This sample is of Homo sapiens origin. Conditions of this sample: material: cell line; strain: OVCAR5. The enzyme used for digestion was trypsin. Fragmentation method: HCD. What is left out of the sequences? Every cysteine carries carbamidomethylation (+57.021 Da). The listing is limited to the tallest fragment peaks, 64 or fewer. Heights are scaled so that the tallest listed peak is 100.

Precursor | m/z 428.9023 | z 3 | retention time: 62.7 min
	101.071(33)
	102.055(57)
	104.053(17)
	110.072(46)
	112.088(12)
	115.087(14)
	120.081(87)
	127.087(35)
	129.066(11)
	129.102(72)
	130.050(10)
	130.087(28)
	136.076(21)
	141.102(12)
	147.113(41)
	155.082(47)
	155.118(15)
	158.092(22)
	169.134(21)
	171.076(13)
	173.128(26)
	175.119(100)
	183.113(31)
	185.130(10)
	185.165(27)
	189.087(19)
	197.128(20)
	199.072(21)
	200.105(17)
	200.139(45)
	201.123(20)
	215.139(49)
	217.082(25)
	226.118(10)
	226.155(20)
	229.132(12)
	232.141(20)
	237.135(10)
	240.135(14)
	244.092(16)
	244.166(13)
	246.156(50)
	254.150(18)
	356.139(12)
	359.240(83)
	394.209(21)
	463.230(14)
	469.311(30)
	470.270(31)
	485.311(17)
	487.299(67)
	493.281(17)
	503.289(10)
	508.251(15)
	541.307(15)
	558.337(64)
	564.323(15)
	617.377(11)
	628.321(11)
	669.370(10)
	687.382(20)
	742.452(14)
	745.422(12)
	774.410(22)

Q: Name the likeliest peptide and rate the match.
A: GPVGTVSEAQLAR
Match confidence: 99%

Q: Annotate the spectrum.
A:
y1	175.12
y3	359.24
y4	487.30
y5	558.34
imm E	102.06
y2	246.16
b2	155.08
a2	127.09
imm Q	101.07
y4-NH3	470.27
y1-NH3	158.09
y7	774.41
b5-H2O	394.21
a3	226.16
y6	687.38
b3	254.15
b6-H2O	493.28
y5-NH3	541.31
imm R-NH3	112.09
y2-NH3	229.13
y6-H2O	669.37

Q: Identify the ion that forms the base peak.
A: What appears at m/z 175.119 is y1, namely the last residue (R), charge 1+.